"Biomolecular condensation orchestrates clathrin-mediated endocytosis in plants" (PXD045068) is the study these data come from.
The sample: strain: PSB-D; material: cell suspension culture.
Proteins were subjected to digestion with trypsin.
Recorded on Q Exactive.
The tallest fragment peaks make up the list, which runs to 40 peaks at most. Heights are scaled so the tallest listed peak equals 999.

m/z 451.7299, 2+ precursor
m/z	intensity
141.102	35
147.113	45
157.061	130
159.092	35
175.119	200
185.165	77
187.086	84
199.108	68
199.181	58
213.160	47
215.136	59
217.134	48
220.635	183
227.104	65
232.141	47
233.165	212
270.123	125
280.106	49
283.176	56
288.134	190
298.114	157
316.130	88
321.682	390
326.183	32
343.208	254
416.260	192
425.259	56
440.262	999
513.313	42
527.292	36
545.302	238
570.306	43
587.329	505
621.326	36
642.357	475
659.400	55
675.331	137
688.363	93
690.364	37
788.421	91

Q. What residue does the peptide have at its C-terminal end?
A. The residue is arginine (R).

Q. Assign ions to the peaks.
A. 175.119 -> y1, 343.208 -> y3, 440.262 -> y4, 220.635 -> y4++, 587.329 -> y5, 316.130 -> b2, 326.183 -> y3-NH3, 570.306 -> y5-NH3, 288.134 -> a2, 159.092 -> imm W

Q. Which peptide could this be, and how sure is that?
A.
- EWFPPAR	probable, 95%

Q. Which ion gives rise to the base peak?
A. Ion: y4. m/z: 440.262. Corresponds to the last 4 residues (PPAR), charge 1+.

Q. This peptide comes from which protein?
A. (thale cress) hypothetical protein (AXX17_At5g56720, A0A178UDG0), residues 22 to 28.

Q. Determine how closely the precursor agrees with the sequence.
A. Calculated m/z 451.7296 implies an error of +0.7 ppm.

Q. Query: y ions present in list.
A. y1, y3, y4 and y5.